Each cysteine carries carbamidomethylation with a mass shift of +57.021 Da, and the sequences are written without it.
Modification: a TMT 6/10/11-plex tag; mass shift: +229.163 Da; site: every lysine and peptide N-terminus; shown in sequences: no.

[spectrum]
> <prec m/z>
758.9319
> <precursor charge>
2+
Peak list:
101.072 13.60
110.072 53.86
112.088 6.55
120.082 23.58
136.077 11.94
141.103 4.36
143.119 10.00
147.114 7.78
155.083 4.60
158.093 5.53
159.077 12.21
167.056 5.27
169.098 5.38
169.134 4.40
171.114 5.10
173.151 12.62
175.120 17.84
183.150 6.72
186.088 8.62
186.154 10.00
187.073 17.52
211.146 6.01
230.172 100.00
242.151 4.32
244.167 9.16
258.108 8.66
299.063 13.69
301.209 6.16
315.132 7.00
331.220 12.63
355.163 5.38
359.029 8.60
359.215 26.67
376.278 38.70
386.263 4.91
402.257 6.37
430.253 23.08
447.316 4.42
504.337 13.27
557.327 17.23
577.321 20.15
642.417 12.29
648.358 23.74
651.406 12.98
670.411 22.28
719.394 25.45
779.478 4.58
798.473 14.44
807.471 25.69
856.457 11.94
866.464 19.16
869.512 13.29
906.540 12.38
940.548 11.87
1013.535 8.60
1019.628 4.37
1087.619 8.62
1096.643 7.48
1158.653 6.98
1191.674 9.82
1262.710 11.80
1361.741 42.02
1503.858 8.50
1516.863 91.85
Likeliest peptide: EAFAAFFQK
ID confidence: 99%
PTMs: only the fixed ones
Monoisotopic mass: 1515.8491 Da
Precursor error: +0.1 ppm
Share of listed intensity explained: 52%
Backbone bonds with an ion: 8 of 8
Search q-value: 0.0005
Protein: Enoyl-CoA hydratase (H16_A0464, Q0KEF7)
Taxon: Cupriavidus necator
Peak assignments: 101.072 (immonium Q), 120.082 (immonium F), 230.172 (whole tag), 331.220 (a1), 359.215 (b1), 376.278 (y1), 402.257 (a2), 430.253 (b2), 504.337 (y2), 577.321 (b3), 648.358 (b4), 651.406 (y3), 719.394 (b5), 798.473 (y4), 866.464 (b6), 869.512 (y5), 940.548 (y6), 1013.535 (b7), 1087.619 (y7), 1158.653 (y8), 1516.863 (precursor)

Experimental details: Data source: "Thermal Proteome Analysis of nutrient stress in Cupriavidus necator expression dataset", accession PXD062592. Sample species: Cupriavidus necator H16. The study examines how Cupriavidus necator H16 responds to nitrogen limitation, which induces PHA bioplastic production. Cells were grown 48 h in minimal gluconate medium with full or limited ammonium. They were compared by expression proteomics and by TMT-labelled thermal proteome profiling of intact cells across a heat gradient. Conditions of this sample: strain: H16; material: cells. Proteins were digested with trypsin. Recorded on Q Exactive. Note that fragments of known charge are reported as if singly charged.